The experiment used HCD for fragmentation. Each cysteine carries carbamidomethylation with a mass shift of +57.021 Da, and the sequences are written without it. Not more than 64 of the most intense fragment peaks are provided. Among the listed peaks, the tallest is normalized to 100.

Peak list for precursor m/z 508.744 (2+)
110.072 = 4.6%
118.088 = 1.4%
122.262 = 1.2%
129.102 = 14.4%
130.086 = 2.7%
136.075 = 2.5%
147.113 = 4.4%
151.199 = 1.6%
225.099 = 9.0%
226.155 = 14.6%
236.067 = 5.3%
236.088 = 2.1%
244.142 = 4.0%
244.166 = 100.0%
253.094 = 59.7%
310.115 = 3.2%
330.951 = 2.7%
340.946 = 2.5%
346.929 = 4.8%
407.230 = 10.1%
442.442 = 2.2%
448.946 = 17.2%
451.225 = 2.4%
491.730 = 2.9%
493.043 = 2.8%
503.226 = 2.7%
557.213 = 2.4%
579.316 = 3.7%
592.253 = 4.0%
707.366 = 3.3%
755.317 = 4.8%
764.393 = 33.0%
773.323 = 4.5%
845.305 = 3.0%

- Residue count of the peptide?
  A total of 9 residues.

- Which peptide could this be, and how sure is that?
  1. DHGQATYPK: 0.99

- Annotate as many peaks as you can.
  - y1, 147.113
- y2, 244.166
- y3, 407.230
- y5, 579.316
- y6, 707.366
- y7, 764.393
- y8^2, 451.225
- b2, 253.094
- b3, 310.115
- b7, 773.323
- y1-H2O, 129.102
- y1-NH3, 130.086
- y2-H2O, 226.155
- b6-H2O, 592.253
- b7-H2O, 755.317
- a2, 225.099
- imm(H), 110.072
- imm(Y), 136.075

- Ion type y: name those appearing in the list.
  y1, y2, y3, y5, y6, y7 and y8.